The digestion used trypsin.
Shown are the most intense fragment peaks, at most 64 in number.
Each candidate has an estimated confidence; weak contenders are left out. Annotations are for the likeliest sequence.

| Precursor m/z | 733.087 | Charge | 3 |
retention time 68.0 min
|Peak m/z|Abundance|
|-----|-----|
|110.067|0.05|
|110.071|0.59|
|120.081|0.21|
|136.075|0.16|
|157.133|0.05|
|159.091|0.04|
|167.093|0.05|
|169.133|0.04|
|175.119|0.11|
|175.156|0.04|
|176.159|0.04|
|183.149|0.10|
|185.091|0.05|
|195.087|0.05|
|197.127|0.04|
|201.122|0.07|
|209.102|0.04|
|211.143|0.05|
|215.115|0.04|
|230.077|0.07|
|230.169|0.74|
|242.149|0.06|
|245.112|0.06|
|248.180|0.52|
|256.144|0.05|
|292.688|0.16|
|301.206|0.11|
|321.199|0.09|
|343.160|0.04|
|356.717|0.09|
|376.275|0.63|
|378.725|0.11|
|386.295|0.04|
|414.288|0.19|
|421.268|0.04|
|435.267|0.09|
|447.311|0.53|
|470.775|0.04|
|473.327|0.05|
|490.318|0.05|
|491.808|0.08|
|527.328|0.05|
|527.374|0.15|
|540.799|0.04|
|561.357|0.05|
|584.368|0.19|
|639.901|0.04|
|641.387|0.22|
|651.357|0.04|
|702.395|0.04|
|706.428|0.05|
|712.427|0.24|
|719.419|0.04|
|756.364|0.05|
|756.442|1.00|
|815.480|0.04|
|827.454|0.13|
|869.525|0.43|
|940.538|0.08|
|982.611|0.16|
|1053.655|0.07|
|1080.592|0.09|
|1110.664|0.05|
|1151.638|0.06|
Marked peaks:
y(1) +K[TMT6plex]: 376.275
y(2) +A: 447.311
y(3) +H: 584.368
y(3)^2+: 292.688
y(4) +G: 641.387
y(4)^2+: 321.199
y(5) +A: 712.427
y(5)^2+: 356.717
y(6) +D: 827.454
y(7) +L: 940.538
y(7)^2+: 470.775
b(1) +[TMT6plex]-A: 301.206
b(2) +I: 414.288
b(3) +I: 527.374
b(5) +ND: 756.442
b(6) +I: 869.525
b(7) +L: 982.611
b(8) +A: 1053.655
b(9) +G: 1110.664
y(9)-CH4SO: 1080.592
y(10)-CH4SO: 1151.638
a(2): 386.295
internal GH-CO: 167.093
internal GH: 195.087
internal HA: 209.102
internal ND: 230.077
internal LAG: 242.149
internal IND: 343.160
imm(H): 110.071
tag ion: 230.169
Leading candidate: [TMT6plex]-AIINDILAGM[Oxidation]LDAGHAK[TMT6plex]
Confidence in the match: 0.99
Could also be: none in contention
Modified residues: a TMT 6/10/11-plex tag on the N-terminus, oxidation on M10 and a TMT 6/10/11-plex tag on K17
Calculated mass: 2196.2342 Da
Share of listed intensity explained: 71%
Bond coverage: 15 of 16
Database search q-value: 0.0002
Precursor neutral mass: 2196.239 Da
Residues whose order the peaks leave open: N4-D5